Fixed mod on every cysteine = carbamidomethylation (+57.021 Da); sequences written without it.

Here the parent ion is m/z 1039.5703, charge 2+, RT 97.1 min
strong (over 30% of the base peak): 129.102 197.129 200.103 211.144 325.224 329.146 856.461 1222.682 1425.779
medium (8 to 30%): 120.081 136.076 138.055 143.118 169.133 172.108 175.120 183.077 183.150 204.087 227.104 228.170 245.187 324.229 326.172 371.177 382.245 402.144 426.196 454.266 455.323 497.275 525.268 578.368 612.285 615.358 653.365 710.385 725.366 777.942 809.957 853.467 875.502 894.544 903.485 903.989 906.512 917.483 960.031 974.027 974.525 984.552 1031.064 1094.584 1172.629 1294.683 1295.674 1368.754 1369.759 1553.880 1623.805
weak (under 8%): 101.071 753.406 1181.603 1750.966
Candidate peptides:
1) AQEPVKGPVSTKPGSCPIIL	0.99
Modified residues: only the fixed ones; Calculated mass: 2077.1242 Da; Precursor mass error: +0.9 ppm; Measured neutral mass: 2077.126 Da; Residues whose order the peaks leave open: A1-Q2, P8-V9, P13-S15, P17-I18
Identified fragments: {"b2": 200.103, "int. PVK": 325.224, "y8": 856.461, "y14": 1425.779, "b3": 329.146, "int. PI": 211.144, "b12": 1222.682, "int. PV": 197.129, "y4": 455.323, "int. PV-CO": 169.133, "b5": 525.268, "b19^2 isotope": 974.525, "b7": 710.385, "b2-NH3": 183.077, "y17^2": 875.502, "int. PI-CO": 183.150, "int. PGSC": 402.144, "b18^2": 917.483, "y2": 245.187, "y13 isotope": 1369.759, "y13": 1368.754, "int. PII": 324.229, "b9": 906.512, "int. PGSCPI": 612.285, "int. PVKG": 382.245, "int. VK": 228.170, "int. EPVK": 454.266, "b19^2": 974.027, "y15": 1553.880, "b4": 426.196, "int. CPI": 371.177, "b10^2": 497.275, "int. EPV": 326.172, "y9": 984.552, "int. PVKGPV": 578.368, "b6": 653.365, "a2": 172.108, "y11": 1172.629, "parent-NH3^2": 1031.064, "b11": 1094.584, "b16": 1623.805, "int. EP": 227.104, "y5": 615.358, "imm(Q)": 101.071}

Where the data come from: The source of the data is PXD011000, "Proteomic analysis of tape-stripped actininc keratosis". Organism(s): Homo sapiens. Sample conditions: material: skin stratum corneum (tape strip); clinical group: actinic keratosis lesion. The peptides result from digestion with trypsin. Setup: Q Exactive, HCD.